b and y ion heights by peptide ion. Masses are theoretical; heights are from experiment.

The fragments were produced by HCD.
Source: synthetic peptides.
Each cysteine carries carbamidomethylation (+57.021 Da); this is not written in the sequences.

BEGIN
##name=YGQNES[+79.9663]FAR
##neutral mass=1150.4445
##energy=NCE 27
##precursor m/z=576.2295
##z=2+
m/z | 相対強度 | 帰属
:--- | :--- | :---
175.119 | 39 | y1
221.092 | 50 | b2
246.156 | 27 | y2
349.151 | 58 | b3
393.224 | 31 | y3
463.194 | 18 | b4
466.187 | 33 | y7++
494.698 | 10 | y8++
560.223 | 47 | y4
689.265 | 16 | y5
803.308 | 92 | y6
988.388 | 100 | y8
END

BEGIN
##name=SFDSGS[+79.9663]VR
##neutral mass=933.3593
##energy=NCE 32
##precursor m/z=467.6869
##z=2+
m/z | 相対強度 | 帰属
:--- | :--- | :---
175.119 | 60 | y1
235.108 | 94 | b2
274.187 | 50 | y2
350.135 | 30 | b3
498.207 | 7 | y4
585.239 | 63 | y5
700.266 | 100 | y6
END

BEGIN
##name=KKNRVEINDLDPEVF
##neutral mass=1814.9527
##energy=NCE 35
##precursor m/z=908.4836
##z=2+
m/z | 相対強度 | 帰属
:--- | :--- | :---
166.086 | 16 | y1
257.197 | 2 | b2
265.155 | 24 | y2
434.772 | 2 | b7++
491.250 | 34 | y4
491.793 | 6 | b8++
527.341 | 9 | b4
549.307 | 27 | b9++
605.849 | 15 | b10++
626.410 | 4 | b5
663.362 | 71 | b11++
711.889 | 15 | b12++
755.452 | 20 | b6
776.410 | 38 | b13++
825.944 | 13 | b14++
868.536 | 10 | b7
982.579 | 8 | b8
1097.606 | 49 | b9
1210.690 | 13 | b10
1325.717 | 100 | b11
END